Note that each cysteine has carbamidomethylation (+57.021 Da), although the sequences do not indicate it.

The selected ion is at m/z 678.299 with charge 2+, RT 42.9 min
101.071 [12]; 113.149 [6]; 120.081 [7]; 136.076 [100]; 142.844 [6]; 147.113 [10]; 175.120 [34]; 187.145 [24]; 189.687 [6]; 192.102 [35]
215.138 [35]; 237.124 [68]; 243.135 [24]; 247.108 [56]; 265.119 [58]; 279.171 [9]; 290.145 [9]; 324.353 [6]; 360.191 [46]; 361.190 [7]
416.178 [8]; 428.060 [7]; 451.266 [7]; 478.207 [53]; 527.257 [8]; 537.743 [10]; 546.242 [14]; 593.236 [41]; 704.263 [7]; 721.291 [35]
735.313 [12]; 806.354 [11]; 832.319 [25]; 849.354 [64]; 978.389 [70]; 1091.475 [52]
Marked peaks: 101.071 [immonium Q], 136.076 [immonium Y], 175.120 [y1], 187.145 [internal TL-CO], 215.138 [internal TL], 237.124 [a2], 243.135 [internal LE], 247.108 [b2-H2O], 265.119 [b2], 290.145 [y2], 360.191 [b3-H2O], 416.178 [y7-H2O++], 478.207 [y4], 546.242 [y9++], 593.236 [y5], 704.263 [y6-NH3], 721.291 [y6], 832.319 [y7-NH3], 849.354 [y7], 978.389 [y8], 1091.475 [y9]
Likeliest peptide: YTLEQQDGMDR - very high
PTMs: none
Elemental formula: C55H86N16O22S
Calculated monoisotopic mass: 1354.5823 Da
Matched intensity: 85%
Bond coverage: 8 of 10
From protein: Integrin beta-2 (ITGB2, P05107)
Residues: 674-684
Order taken from the database: Y1-T2, G8-M9

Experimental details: Species: Homo sapiens. Sample conditions: material: peripheral blood mononuclear cell nuclear extract; treatment: none (nuclear proteome); extract: nuclear extract, FASP digest; method: label-free, SAX fractionation; fraction: SAX pH 5. How were the ions fragmented? By HCD.